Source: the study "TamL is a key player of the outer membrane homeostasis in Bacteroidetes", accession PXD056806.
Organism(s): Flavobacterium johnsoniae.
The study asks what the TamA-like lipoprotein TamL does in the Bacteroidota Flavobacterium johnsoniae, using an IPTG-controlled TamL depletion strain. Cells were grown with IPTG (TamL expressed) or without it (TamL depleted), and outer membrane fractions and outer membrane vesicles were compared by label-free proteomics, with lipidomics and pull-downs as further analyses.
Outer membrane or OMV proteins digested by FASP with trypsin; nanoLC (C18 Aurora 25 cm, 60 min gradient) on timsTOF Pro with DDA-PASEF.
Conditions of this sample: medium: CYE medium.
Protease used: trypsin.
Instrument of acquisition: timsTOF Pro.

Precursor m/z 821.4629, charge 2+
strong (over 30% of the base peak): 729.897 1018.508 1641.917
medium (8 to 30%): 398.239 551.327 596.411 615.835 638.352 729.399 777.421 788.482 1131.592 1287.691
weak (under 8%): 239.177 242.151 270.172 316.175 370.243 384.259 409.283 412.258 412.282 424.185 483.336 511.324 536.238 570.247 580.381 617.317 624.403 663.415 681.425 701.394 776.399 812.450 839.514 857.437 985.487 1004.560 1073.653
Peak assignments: 551.327 = y(4), 638.352 = y(5) +S, 1018.508 = y(8) +GWH, 1131.592 = y(9) +L, 615.835 = y(10)(2+) +V, 1287.691 = y(11) +G, 729.399 = y(13)(2+) +GL, 242.151 = b(3) +ALG, 412.258 = b(5) +LG, 511.324 = b(6) +V, 624.403 = b(7) +L, 681.425 = b(8) +G, 1004.560 = b(10) +WH, 370.243 = y(3)-H2O, 777.421 = y(14)-NH3(2+), 663.415 = b(8)-H2O, 384.259 = a(5), 596.411 = a(7), 812.450 = parent-H2O(2+), 1641.917 = parent, 729.897 = y(13)(2+) M+1
Interpretation: ALGLGVLGWHSYLQK [99%]
Molecular formula: C78H120N20O19
Calculated mass: 1640.9039 Da
Precursor mass error: +4.5 ppm
Backbone bonds with an ion: 9 of 14
Source protein: Ribonucleoside-diphosphate reductase, alpha chain (BKM63_19655, A0A1J7BNB6)
Protein positions: 336-350
Organism: Flavobacterium johnsoniae
Residues whose order the peaks leave open: A1-L2, W9-H10, Y12-K15